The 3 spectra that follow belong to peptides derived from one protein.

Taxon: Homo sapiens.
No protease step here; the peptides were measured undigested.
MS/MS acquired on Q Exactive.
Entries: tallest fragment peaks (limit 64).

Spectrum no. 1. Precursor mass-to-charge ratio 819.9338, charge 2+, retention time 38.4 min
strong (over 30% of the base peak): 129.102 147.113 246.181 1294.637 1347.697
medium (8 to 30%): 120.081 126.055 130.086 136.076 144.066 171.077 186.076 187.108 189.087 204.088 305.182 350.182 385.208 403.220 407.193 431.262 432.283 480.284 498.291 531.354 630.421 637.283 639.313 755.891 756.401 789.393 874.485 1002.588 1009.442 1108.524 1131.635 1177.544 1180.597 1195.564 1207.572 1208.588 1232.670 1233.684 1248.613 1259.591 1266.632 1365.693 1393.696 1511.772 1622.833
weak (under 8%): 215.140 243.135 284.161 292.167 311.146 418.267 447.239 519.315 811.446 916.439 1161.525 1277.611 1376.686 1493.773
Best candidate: KYDTEKEDVVSVVK (prob. 99%)
Ion assignments:
  147.113 y1
  246.181 y2
  432.283 y4
  531.354 y5
  630.421 y6
  874.485 y8
  1002.588 y9
  1131.635 y10
  1232.670 y11
  1347.697 y12
  755.891 y13++
  292.167 b2
  407.193 b3
  637.283 b5
  1009.442 b8
  1108.524 b9
  1207.572 b10
  1294.637 b11
  1393.696 b12
  129.102 y1-H2O
  130.086 y1-NH3
  1277.611 b11-NH3
  1266.632 a11
  1365.693 a12
  187.108 internal VS
  136.076 imm Y
  1233.684 y11 isotope

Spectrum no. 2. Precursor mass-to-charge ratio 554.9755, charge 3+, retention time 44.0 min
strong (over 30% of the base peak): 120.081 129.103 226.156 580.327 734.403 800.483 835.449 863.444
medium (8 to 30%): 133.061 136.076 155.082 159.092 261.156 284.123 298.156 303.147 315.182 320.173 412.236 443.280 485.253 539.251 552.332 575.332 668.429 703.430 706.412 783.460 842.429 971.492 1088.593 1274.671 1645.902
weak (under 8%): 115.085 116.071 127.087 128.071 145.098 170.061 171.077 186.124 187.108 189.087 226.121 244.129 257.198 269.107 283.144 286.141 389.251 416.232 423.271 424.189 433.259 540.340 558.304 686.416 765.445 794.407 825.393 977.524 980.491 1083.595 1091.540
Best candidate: YRLFPGEPKWKKN (prob. 99%)
Ion assignments:
  133.061 y1
  261.156 y2
  389.251 y3
  575.332 y4
  703.430 y5
  800.483 y6
  1083.595 y9
  320.173 b2
  433.259 b3
  580.327 b4
  734.403 b6
  863.444 b7
  1088.593 b9
  1274.671 b10
  244.129 y2-NH3
  558.304 y4-NH3
  783.460 y6-NH3
  303.147 b2-NH3
  416.232 b3-NH3
  552.332 a4
  835.449 a7
  127.087 internal PG-CO
  155.082 internal PG
  226.156 internal PK
  257.198 internal KK
  284.123 internal PGE
  315.182 internal KW
  412.236 internal PKW
  443.280 internal KWK
  668.429 internal PKWKK
  120.081 imm F
  136.076 imm Y
  159.092 imm W

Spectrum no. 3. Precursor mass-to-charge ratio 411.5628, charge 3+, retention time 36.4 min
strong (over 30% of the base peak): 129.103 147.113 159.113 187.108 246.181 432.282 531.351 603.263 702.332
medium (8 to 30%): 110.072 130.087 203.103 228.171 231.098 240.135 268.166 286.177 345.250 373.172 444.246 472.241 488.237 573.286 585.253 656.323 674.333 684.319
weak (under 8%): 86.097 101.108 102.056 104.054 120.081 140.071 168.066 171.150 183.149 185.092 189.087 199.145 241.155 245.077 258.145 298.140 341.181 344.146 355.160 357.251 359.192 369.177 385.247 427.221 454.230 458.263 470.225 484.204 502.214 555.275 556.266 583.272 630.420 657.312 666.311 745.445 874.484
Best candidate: TEKEDVVSVVK (prob. 99%)
Ion assignments:
  147.113 y1
  246.181 y2
  345.250 y3
  432.282 y4
  531.351 y5
  630.420 y6
  745.445 y7
  874.484 y8
  231.098 b2
  359.192 b3
  488.237 b4
  603.263 b5
  702.332 b6
  129.103 y1-H2O
  130.087 y1-NH3
  228.171 y2-H2O
  341.181 b3-H2O
  470.225 b4-H2O
  585.253 b5-H2O
  684.319 b6-H2O
  203.103 a2
  674.333 a6
  159.113 internal VS-CO
  171.150 internal VV-CO
  187.108 internal VS
  199.145 internal VV
  240.135 internal EK-H2O
  245.077 internal ED
  258.145 internal EK
  268.166 internal VVS-H2O
  286.177 internal VVS
  344.146 internal EDV
  355.160 internal KED-H2O
  373.172 internal KED
  385.247 internal VVSV
  472.241 internal KEDV
  502.214 internal EKED
  101.108 imm K
  102.056 imm E

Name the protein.
Matrix metalloproteinase-20 (MMP20, O60882).

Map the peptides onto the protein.
YRLFPGEPKWKKN (108-120), KYDTEKEDVVSVVK (463-476), TEKEDVVSVVK (466-476).

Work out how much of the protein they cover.
27/483 residues (6%).